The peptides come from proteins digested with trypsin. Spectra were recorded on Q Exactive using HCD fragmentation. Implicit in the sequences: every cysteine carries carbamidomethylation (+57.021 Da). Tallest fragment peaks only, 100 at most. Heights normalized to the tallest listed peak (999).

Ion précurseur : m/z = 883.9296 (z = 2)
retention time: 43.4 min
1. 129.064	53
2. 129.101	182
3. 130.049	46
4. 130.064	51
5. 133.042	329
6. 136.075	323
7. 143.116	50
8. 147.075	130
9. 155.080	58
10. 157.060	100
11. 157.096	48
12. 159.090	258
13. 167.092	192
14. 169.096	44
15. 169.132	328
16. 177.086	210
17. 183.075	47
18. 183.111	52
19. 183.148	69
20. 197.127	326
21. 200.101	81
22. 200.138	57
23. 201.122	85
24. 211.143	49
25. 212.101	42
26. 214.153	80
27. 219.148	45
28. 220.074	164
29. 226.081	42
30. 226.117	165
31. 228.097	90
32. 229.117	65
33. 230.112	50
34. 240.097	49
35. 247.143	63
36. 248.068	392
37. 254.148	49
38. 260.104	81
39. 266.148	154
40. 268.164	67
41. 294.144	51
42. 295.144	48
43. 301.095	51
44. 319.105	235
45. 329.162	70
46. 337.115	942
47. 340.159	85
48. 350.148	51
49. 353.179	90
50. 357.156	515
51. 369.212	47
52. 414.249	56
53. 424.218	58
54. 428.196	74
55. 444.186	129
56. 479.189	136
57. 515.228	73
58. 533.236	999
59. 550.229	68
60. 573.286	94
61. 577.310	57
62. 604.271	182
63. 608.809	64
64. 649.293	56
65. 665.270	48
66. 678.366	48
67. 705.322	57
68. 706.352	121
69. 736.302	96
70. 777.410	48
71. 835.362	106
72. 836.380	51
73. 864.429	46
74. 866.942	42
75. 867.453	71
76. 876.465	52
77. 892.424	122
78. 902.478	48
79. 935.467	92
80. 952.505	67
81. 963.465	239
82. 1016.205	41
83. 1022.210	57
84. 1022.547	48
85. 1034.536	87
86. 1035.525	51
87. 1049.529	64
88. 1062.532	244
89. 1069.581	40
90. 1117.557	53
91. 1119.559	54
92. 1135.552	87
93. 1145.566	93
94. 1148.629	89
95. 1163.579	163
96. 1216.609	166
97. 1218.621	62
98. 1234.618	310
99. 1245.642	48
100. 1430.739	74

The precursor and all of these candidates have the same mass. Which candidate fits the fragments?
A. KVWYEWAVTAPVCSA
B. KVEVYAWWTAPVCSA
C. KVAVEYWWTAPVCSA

Chosen: A (KVWYEWAVTAPVCSA). How many b and y ions does each candidate match? 14 for A, 10 for B and 10 for C.

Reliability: 0.99
Peak identities:
Imm-C(cam) 133.04
Imm-Y 136.08
Imm-W 159.09
int AP 169.10
int PV-CO 169.13
y2 177.09
int VT-H2O 183.11
int PV 197.13
int VT 201.12
b2-NH3 211.14
int CS-CO 220.07
int CS 248.07
int VC 260.10
int APV 268.16
y3-H2O 319.11
y3 337.12
int WY 350.15
int PVC 357.16
int VTAP 369.21
b3 414.25
int APVC 428.20
int PVCS 444.19
int WYE 479.19
y5-H2O 515.23
y5 533.24
int YEWA 550.23
b9-H2O(2+) 573.29
b4 577.31
y6 604.27
b10-H2O(2+) 608.81
int WYEW 665.27
y7 705.32
b5 706.35
a6 864.43
b6 892.42
a7 935.47
b7 963.47
a8 1034.54
b8 1062.53
b9-H2O 1145.57
b9 1163.58
b10-H2O 1216.61
b10 1234.62
b12 1430.74